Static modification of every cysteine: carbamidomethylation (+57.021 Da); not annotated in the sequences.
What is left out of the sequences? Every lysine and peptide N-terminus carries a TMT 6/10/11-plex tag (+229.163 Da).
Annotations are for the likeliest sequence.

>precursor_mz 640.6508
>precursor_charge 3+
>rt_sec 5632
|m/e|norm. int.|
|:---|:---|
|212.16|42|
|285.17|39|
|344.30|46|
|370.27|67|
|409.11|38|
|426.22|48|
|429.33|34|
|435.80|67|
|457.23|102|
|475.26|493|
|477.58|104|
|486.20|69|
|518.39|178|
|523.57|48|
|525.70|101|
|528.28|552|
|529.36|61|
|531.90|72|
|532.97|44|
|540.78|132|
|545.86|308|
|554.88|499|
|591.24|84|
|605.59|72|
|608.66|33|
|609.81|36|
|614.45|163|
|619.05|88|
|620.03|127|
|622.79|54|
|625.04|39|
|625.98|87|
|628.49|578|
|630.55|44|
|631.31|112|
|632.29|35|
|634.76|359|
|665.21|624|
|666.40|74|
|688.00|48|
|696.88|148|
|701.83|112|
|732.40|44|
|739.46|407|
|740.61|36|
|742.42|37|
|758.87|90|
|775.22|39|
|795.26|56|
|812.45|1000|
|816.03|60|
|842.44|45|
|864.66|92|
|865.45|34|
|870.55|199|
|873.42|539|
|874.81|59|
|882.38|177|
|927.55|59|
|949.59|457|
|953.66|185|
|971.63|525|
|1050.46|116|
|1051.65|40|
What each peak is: 518.39 -> y4, 665.21 -> y5 +F, 812.45 -> y6 +F, 949.59 -> y7 +H, 475.26 -> y7++, 1050.46 -> y8 +T, 525.70 -> y8++, 591.24 -> y9++ +M, 696.88 -> y11++ +PN, 732.40 -> y12++ +A, 344.30 -> b1 +N, 457.23 -> b2 +L, 528.28 -> b3 +A, 739.46 -> b5 +PN, 870.55 -> b6 +M, 971.63 -> b7 +T, 554.88 -> b8++ +H, 628.49 -> b9++ +F, 701.83 -> b10++ +F, 758.87 -> b11++ +N, 816.03 -> b12++ +N, 873.42 -> b13++ +D, 477.58 -> b7-H2O++, 545.86 -> b8-H2O++, 864.66 -> b13-H2O++, 429.33 -> a2, 634.76 -> precursor-H2O+++, 529.36 -> b3 isotope, 666.40 -> y5 isotope, 740.61 -> b5 isotope, 1051.65 -> y8 isotope
Leading candidate: NLAPNMTHFFNNDR 0.99
Calculated monoisotopic mass: 1918.9311 Da
Error: -0.3 ppm
Cleavages seen: 12 of 13
Species: Paratrimastix pyriformis

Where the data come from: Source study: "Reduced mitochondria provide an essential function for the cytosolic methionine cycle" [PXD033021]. Sample origin: Paratrimastix pyriformis. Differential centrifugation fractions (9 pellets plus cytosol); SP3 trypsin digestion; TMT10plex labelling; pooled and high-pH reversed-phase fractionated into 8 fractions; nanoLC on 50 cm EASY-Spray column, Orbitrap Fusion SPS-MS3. Experimental condition: material: cells; tmt channels: differential centrifugation subcellular fractions (LOPIT). The protein sample was treated with trypsin for digestion. Instrument = Orbitrap Fusion; fragmentation = CID. Fragments were measured at unit resolution, so match them within 0.5 m/z.